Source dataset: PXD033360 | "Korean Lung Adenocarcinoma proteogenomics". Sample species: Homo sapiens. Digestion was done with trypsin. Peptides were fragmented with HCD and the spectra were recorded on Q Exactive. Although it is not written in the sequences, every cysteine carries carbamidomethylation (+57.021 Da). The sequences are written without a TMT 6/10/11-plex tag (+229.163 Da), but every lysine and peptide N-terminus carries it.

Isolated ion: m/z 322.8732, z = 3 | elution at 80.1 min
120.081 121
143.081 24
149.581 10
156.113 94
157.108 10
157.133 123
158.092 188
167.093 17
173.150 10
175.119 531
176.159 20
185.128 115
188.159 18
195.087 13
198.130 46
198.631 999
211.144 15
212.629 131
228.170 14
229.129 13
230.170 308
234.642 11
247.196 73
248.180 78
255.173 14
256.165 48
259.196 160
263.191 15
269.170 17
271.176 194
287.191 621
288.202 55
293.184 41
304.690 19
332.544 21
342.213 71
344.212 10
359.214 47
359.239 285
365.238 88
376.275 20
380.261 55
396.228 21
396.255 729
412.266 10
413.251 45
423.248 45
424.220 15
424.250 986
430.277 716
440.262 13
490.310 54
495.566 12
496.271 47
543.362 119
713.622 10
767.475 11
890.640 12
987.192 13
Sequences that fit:
- GHIAALR (confidence 99%)
Elemental formula: C40[13C]4H76N13[15N]O10; Calculated mass: 965.5973 Da; Error: +0.4 ppm; Intensity explained: 72%; Bond coverage: 6 of 6; Protein: UDP-glucose 4-epimerase (GALE, Q14376); Position in protein: 250-256; Order not shown by the fragments: none
Ions assigned:
- y1, 175.119
- y2, 288.202
- y3, 359.239
- y4, 430.277
- y5, 543.362
- b1, 287.191
- b2, 424.250
- b2++, 212.629
- b3++, 269.170
- b4++, 304.690
- y1-H2O, 157.108
- y1-NH3, 158.092
- y2-NH3, 271.176
- y3-NH3, 342.213
- y4-H2O, 412.266
- y4-NH3, 413.251
- a1, 259.196
- a2, 396.255
- internal AA, 143.081
- internal IA-CO, 157.133
- internal IA, 185.128
- internal IAA, 256.165
- whole tag, 230.170